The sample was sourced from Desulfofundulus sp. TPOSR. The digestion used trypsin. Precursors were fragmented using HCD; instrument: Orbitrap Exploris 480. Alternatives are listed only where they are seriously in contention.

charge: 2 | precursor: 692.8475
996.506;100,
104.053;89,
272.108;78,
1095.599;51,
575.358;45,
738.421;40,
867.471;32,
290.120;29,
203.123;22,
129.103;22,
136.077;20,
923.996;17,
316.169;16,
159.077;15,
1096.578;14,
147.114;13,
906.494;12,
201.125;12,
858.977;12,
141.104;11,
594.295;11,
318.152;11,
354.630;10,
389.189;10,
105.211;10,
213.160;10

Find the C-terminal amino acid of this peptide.
K, that is, lysine.

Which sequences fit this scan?
ASMVEEYPFAIK (99%)

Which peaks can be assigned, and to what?
104.053 → immonium M
129.103 → y1-H2O
136.077 → immonium Y
147.114 → y1
159.077 → b2
272.108 → b3-H2O
290.120 → b3
316.169 → internal PFA
318.152 → internal SMV
389.189 → b4
575.358 → y5
738.421 → y6
867.471 → y7
996.506 → y8
1095.599 → y9

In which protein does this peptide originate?
Nicotinamidase/pyrazinamidase (SAMN02745219_00961, A0A1M6DL03, Desulfofundulus thermosubterraneus), residues 84 to 95.

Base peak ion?
Identity of m/z 996.506: y8 - the last 8 residues (EEYPFAIK), charge 1+.